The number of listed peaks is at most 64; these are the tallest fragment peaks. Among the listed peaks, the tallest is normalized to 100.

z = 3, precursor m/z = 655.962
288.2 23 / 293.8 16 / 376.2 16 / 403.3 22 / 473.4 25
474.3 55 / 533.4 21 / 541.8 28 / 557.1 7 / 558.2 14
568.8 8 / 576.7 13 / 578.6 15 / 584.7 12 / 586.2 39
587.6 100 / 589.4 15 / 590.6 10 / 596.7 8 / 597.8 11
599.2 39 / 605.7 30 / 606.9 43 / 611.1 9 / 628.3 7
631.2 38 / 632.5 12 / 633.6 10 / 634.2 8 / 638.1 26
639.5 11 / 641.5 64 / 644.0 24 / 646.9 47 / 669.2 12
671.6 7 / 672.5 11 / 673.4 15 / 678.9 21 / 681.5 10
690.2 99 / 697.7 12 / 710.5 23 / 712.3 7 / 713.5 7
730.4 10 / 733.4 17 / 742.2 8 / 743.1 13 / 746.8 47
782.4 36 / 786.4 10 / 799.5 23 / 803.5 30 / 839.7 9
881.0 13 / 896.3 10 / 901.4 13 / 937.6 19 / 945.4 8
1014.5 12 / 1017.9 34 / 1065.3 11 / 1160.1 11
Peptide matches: {"(tmt)-AGFDS(ph)DYDQALADIR": 0.95}
Formula: C79[13C]4H126N20[15N]O32P | Calculated mass: 1964.8720 Da | Intensity explained: 41% | Bonds covered: 7 of 14
Marked peaks: y5 587.6 | b10(2+) 690.2 | b10-H3PO4(2+) 641.5 | y4 474.3 | b11(2+) 746.8 | b12(2+) 782.4 | b9-H3PO4(2+) 605.7 | b8-H3PO4(2+) 541.8 | y2 288.2 | y3 403.3 | b12-H3PO4(2+) 733.4 | y8 901.4 | b7 1065.3 | b10-H2O(2+) 681.5 | b14(2+) 896.3 | y7 786.4

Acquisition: The origin of the sample is Homo sapiens. Sample details: strain: HEK293T; material: cells; extract: phosphopeptide enrichment (Fe-NTA); fraction: 4. Cleavage enzyme: trypsin. Instrument: Orbitrap Fusion Lumos, CID. Low-resolution MS/MS; allow 0.5 m/z on fragment masses.